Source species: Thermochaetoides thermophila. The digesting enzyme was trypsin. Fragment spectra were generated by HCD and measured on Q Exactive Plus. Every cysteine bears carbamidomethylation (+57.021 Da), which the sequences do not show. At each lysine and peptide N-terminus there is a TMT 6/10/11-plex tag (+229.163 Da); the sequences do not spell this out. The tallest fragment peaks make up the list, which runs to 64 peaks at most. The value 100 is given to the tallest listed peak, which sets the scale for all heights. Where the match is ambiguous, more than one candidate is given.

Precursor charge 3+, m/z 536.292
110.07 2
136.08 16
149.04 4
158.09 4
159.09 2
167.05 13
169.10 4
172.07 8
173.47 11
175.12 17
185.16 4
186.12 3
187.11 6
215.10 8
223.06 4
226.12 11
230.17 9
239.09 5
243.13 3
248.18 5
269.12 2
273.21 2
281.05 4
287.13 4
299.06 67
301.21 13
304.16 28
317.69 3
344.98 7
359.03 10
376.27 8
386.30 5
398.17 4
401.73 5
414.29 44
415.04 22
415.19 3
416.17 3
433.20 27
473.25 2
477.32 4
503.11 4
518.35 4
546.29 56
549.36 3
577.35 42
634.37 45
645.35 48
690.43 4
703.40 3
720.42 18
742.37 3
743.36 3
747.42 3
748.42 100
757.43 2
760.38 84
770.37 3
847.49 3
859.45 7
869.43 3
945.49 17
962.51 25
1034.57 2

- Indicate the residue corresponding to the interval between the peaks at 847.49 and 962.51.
  Observed difference: 115.02. Matching residue: aspartate (D). Residue mass: 115.03.

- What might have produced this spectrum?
  ALYGNVDVIEER (confidence 99%)

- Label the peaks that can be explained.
  748.42 = b5, 760.38 = y6, 546.29 = y4, 645.35 = y5, 634.37 = b4, 414.29 = b2, 577.35 = b3, 304.16 = y2, 433.20 = y3, 962.51 = b7, 720.42 = a5, 945.49 = b7-NH3, 175.12 = y1, 136.08 = imm(Y), 301.21 = b1, 230.17 = cleaved tag, 172.07 = int. GN, 215.10 = int. VD, 859.45 = y7, 187.11 = int. VD-CO, 386.30 = a2, 287.13 = y2-NH3, 158.09 = y1-NH3, 243.13 = int. IE, 549.36 = a3, 415.19 = y3-H2O, 742.37 = y6-H2O, 416.17 = y3-NH3, 847.49 = b6, 743.36 = y6-NH3, 273.21 = a1